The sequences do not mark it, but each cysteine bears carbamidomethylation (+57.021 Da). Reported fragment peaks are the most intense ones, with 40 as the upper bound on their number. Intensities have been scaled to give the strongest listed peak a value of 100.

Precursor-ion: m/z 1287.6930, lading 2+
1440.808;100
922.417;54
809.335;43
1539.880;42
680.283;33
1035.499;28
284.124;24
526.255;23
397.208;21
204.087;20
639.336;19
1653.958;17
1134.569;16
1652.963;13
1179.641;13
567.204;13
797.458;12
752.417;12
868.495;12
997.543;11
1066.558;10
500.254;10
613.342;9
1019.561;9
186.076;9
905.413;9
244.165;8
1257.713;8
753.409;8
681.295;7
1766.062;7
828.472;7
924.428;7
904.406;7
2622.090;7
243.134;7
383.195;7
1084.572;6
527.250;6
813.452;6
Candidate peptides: {"N[Ammonia-loss]ADPGELELIVPSPAFILAAESLPK": "speculative"}
Observed mass: 2573.371 Da
Ions assigned: [(244.17, "y2"), (1440.81, "y14"), (1539.88, "y15"), (1652.96, "y16"), (1766.06, "y17"), (567.20, "b6"), (680.28, "b7"), (809.34, "b8"), (922.42, "b9"), (1035.50, "b10"), (1134.57, "b11"), (904.41, "b9-H2O"), (243.13, "internal EL"), (284.12, "internal ADP"), (397.21, "internal PGEL"), (500.25, "internal PSPAF"), (526.26, "internal PGELE"), (639.34, "internal PGELEL"), (1653.96, "y16 isotope")]

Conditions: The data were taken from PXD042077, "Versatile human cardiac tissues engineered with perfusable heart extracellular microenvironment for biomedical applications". The material is from Sus scrofa domesticus. Conditions of this sample: material: decellularized heart extracellular matrix hydrogel. Cleavage enzyme: trypsin. How were the spectra acquired? On Q Exactive HF, using HCD.